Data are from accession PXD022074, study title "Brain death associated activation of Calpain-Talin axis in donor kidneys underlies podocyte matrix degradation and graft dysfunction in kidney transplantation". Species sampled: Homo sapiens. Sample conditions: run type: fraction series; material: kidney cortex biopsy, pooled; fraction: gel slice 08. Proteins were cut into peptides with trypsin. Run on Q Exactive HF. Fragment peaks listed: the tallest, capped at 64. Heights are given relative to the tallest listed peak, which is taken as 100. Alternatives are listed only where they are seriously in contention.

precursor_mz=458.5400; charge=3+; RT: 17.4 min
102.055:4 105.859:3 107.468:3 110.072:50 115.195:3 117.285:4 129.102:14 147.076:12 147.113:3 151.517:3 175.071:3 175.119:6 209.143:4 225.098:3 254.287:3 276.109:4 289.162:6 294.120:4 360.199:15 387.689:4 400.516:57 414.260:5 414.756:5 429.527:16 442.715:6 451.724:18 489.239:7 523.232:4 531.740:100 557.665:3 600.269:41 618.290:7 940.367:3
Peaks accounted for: 175.119 y1+ +R | 289.162 y3+ +GG | 360.199 y4+ +A | 489.239 y5+ +E | 618.290 y6+ +E | 387.689 y7++ +R | 451.724 y8++ +Q | 531.740 y9++ +C[+57.0215] | 600.269 y10++ +H | 400.516 y10+++ | 429.527 y11+++ +S | 175.071 b2+ +SS | 442.715 y8-H2O++ | 523.232 y9-NH3++ | 294.120 b3-H2O+ | 147.076 a2+ | 225.098 int SH | 102.055 immonium E | 110.072 immonium H
Best candidate: SSHC[+57.0215]QREEAGGR
Reliability: 0.90
Mods: carbamidomethylation on C4
Elemental formula: C51H84N22O21S
Mass error: +5.8 ppm
Cleavages seen: 10 of 11
Species: Homo sapiens
Neutral mass: 1372.598 Da